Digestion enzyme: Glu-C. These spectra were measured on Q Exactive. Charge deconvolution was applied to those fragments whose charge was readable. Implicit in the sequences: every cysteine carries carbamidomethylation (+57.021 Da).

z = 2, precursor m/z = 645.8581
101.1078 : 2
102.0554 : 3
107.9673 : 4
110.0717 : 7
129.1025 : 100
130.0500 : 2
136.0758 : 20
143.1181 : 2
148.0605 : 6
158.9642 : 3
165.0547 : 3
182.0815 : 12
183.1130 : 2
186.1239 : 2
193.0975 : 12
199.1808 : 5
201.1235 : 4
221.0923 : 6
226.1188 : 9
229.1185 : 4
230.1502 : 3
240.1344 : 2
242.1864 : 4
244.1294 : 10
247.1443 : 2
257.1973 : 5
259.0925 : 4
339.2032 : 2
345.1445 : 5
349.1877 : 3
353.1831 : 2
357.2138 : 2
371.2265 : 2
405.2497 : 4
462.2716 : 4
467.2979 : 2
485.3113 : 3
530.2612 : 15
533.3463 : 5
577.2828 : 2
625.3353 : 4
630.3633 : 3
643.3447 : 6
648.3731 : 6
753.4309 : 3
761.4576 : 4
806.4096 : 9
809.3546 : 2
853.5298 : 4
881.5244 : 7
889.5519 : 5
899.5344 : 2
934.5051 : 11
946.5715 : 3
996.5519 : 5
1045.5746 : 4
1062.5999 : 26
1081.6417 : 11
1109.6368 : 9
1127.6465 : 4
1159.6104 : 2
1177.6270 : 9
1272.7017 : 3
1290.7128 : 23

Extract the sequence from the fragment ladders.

The neutral mass calculated from the precursor m/z 645.8581 and charge 2+ is 1289.702 Da.

The y series is read from the C-terminus and starts from water plus a proton (19.018):
y1 182.0815: +163.0637 = Y
y2 345.1445: +163.0630 = Y
y4 530.2612: +185.1167 = maybe G + K; order not shown
y5 643.3447: +113.0835 = L/I
y6 806.4096: +163.0649 = Y
y7 934.5051: +128.0955 = K
y8 1062.5999: +128.0948 = K
y9 1177.6270: +115.0271 = D
From the last y ion up to MH+: 113.08 = L/I

Take a proton (1.007) as the start and read the b series from the N-terminus:
b2 229.1185: +228.1112 = maybe D + L/I, or E + V, or M + P; order not shown
b3 357.2138: +128.0953 = K
b4 485.3113: +128.0975 = K
b5 648.3731: +163.0618 = Y
b6 761.4576: +113.0845 = L/I
b7 889.5519: +128.0943 = K
b8 946.5715: +57.0196 = G
b9 1109.6368: +163.0653 = Y
Step from the final b ion to the whole peptide (MH+ - H2O): 163.06 = Y

The matched peptide is LDKKYIKGYY, calculated mass 1289.702 Da. The masses do not tell L from I, so that choice is not read from the ladders.

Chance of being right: 99%
Fragment assignments: y(8)+ 1062.5999, parent+ 1290.7128, immonium Y 136.0758, y(4)+ 530.2612, y(1)+ 182.0815, y(7)+ 934.5051, a(9)+ 1081.6417, b(9)+ 1109.6368, y(6)+ 806.4096, y(9)+ 1177.6270, b(5)+ 648.3731, y(5)+ 643.3447, y(2)+ 345.1445, int KKYI 533.3463, b(7)+ 889.5519, b(6)+ 761.4576, a(2)+ 201.1235, b(2)+ 229.1185, y(8)-NH3+ 1045.5746, int YIKG 462.2716, int KYI 405.2497, b(8)+ 946.5715, int KGY 349.1877, b(4)+ 485.3113, b(5)-H2O+ 630.3633, b(4)-H2O+ 467.2979, b(3)-H2O+ 339.2032, immonium K 101.1078, b(3)+ 357.2138, y(9)-H2O+ 1159.6104